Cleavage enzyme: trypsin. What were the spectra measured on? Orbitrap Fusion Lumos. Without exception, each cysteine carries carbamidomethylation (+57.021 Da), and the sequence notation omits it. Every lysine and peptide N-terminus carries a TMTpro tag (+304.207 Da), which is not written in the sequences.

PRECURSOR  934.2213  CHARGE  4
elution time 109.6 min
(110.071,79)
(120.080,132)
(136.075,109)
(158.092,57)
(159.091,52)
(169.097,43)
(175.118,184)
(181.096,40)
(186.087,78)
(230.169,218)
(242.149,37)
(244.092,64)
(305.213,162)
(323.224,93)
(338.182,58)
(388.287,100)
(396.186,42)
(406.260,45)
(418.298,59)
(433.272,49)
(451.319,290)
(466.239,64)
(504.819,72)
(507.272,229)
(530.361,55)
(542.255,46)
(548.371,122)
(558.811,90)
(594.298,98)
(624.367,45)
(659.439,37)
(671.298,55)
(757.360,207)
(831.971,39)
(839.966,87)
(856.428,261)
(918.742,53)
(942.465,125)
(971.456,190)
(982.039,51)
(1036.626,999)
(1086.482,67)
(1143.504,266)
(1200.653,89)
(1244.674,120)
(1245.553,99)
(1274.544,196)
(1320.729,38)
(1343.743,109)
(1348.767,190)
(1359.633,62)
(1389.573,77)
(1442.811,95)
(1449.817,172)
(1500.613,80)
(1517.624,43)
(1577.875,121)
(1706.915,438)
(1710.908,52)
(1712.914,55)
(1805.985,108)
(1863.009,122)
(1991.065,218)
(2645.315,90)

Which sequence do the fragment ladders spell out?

Precursor m/z 934.2213 at 4+ works out to 3732.856 Da neutral mass.

y series, C-terminal end first, starting from the mass of water plus a proton (19.018):
y1 175.118: +156.100 = R
y2 338.182: +163.064 = Y
y3 466.239: +128.057 = Q
y4 594.298: +128.059 = Q
y5 757.360: +163.062 = Y
y6 856.428: +99.068 = V
y7 971.456: +115.028 = D
y8 1086.482: +115.026 = D
y9 1143.504: +57.022 = G
y10 1274.544: +131.040 = M
y11 1389.573: +115.029 = D
y12 1517.624: +128.051 = Q
Step from the last y ion to MH+: 2216.24 = an unresolved gap

From the N-terminus, the b series, with one proton (1.007) as its origin:
b2 507.272: +506.265 = a gap that may be D + S, after taking off the terminal +304.21 (this step gives no order)
b4 1036.626: +529.354 = a gap that may be K(+304.21) + P (this step gives no order)
b 1348.767: +312.141 = an unresolved gap
b 1449.817: +101.050 = T
b 1577.875: +128.058 = Q
b 1706.915: +129.040 = E
b 1805.985: +99.070 = V
b 1863.009: +57.024 = G
b 1991.065: +128.056 = Q

Across the two ladders, b 1991.065 to the complement of y 1517.624: 226.18 = a mass that would fit L/I + L/I

So far the sequence reads [gap 506.265][gap 529.354][gap 312.141]TQEVGQ[gap 226.18]QDMGDDVYQQYR, with masses in place of the unread parts.

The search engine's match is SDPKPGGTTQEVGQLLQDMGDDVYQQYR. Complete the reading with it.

506.265 Da is (+304.21)-SD, whose residues add up to 506.266.
529.354 Da is PK(+304.21), whose residues add up to 529.355.
312.141 Da is PGGT, whose residues add up to 312.143.
226.18 Da is LL, whose residues add up to 226.168.
The peptide's calculated mass is 3732.855 Da.

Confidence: very strong
Assignments: 175.118 = y1 | 338.182 = y2 | 466.239 = y3 | 594.298 = y4 | 757.360 = y5 | 856.428 = y6 | 971.456 = y7 | 1086.482 = y8 | 1143.504 = y9 | 1274.544 = y10 | 1389.573 = y11 | 1517.624 = y12 | 507.272 = b2 | 1036.626 = b4 | 624.367 = b7++ | 1348.767 = b8 | 1449.817 = b9 | 1577.875 = b10 | 1706.915 = b11 | 1805.985 = b12 | 1863.009 = b13 | 1991.065 = b14 | 158.092 = y1-NH3 | 1500.613 = y12-NH3 | 186.087 = int GQ | 242.149 = int QL | 244.092 = int QD | 530.361 = int PK | 542.255 = int PGGTTQ | 136.075 = immonium Y | 305.213 = cleaved tag